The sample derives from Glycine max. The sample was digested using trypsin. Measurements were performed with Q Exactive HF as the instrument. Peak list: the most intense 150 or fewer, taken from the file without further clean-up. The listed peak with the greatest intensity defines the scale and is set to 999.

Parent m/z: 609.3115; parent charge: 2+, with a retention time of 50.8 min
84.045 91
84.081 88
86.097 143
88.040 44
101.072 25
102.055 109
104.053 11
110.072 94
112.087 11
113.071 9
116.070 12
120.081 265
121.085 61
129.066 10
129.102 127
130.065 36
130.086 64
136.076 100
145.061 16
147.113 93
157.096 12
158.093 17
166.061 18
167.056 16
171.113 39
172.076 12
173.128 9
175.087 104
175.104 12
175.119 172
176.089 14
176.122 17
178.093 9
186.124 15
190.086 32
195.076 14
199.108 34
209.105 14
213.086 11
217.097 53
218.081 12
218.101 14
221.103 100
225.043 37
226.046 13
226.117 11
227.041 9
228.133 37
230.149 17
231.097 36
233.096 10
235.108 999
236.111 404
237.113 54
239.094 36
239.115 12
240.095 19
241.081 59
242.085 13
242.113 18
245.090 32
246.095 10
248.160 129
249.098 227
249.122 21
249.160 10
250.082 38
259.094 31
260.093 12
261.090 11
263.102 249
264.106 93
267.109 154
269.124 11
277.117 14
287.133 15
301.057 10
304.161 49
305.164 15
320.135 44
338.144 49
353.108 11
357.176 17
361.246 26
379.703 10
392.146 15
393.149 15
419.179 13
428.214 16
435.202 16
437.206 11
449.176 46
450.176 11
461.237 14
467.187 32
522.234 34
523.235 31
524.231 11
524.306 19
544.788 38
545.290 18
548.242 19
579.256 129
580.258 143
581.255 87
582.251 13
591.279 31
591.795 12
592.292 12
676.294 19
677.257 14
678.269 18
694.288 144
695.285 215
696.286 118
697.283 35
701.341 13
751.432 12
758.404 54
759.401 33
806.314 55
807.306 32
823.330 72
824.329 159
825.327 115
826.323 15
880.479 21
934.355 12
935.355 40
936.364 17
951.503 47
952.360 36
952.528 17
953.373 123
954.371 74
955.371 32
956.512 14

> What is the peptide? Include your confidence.
EHAEVQYITK (prob. 99%)

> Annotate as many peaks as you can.
E-18 immonium = 84.045; K-17 immonium = 84.081; L/I immonium = 86.097; Q immonium = 101.072; a1 = 102.055; H immonium = 110.072; y1-18 = 129.102; y1-17 = 130.086; Y immonium = 136.076; y1 = 147.113; y2-18 = 230.149; a2 = 239.115; y2 = 248.160; b2-18 = 249.098; y2 13C = 249.160; b2 = 267.109; b3-18 = 320.135; b3 = 338.144; int(EVQ) = 357.176; y3 = 361.246; int(AEVQ) = 428.214; b4-18 = 449.176; b4-18 13C = 450.176; b4 = 467.187; y4 = 524.306; y9(2+) = 544.788; y9(2+) 13C = 545.290; b5-18 = 548.242; y6 = 751.432; y7 = 880.479; y8 = 951.503